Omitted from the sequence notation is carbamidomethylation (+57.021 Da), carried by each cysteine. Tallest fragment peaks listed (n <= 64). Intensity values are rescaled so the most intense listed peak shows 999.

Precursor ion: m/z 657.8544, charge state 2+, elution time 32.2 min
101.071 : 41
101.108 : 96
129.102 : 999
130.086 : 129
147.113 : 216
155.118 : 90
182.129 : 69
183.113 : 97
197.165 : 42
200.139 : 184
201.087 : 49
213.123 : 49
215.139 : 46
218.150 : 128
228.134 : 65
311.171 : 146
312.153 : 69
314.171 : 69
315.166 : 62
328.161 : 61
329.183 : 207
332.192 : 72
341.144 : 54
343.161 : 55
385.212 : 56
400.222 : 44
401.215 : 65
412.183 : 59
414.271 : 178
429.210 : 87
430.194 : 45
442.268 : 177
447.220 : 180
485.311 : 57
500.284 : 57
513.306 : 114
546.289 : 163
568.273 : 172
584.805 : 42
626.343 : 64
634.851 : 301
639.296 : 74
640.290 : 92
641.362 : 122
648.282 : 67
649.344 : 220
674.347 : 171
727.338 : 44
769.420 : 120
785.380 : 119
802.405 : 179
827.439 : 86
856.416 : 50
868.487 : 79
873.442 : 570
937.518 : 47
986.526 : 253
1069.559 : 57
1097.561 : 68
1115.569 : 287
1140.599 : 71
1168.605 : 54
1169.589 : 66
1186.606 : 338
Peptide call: KAEIAQQVS[+27.9949]NAK 0.90
Calculated mass: 1313.6939 Da
Error: +0.2 ppm
Intensity explained: 82%
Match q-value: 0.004
Protein: Immunogenic 23 kDa lipoprotein PG3 (PBR_1942, D8DWB4)
Protein positions: 81-92
Order taken from the database: none
Marked peaks: 147.113 is y1 +K | 218.150 is y2 +A | 332.192 is y3 +N | 447.220 is y4 +S[+27.9949] | 546.289 is y5 +V | 674.347 is y6 +Q | 802.405 is y7 +Q | 873.442 is y8 +A | 986.526 is y9 +I | 1115.569 is y10 +E | 1186.606 is y11 +A | 200.139 is b2 +KA | 329.183 is b3 +E | 442.268 is b4 +I | 513.306 is b5 +A | 641.362 is b6 +Q | 769.420 is b7 +Q | 385.212 is b7++ | 868.487 is b8 +V | 1097.561 is b10 +S[+27.9949]N | 1168.605 is b11 +A | 584.805 is b11++ | 129.102 is y1-H2O | 130.086 is y1-NH3 | 315.166 is y3-NH3 | 429.210 is y4-H2O | 430.194 is y4-NH3 | 785.380 is y7-NH3 | 856.416 is y8-NH3 | 1169.589 is y11-NH3 | 182.129 is b2-H2O | 183.113 is b2-NH3 | 311.171 is b3-H2O | 312.153 is b3-NH3 | 101.108 is a1 | 414.271 is a4 | 485.311 is a5 | 1069.559 is a10 | 1140.599 is a11 | 649.344 is precursor-NH3++ | 201.087 is int AE | 228.134 is int QV | 314.171 is int AEI | 328.161 is int AQQ | 343.161 is int QVS[+27.9949] | 101.071 is immonium Q

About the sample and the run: The origin of the sample is Segatella baroniae B14. Sample details: strain: B14; material: cells; medium: M2-B. Enzyme: trypsin. Fragmentation: HCD; instrument: Q Exactive HF.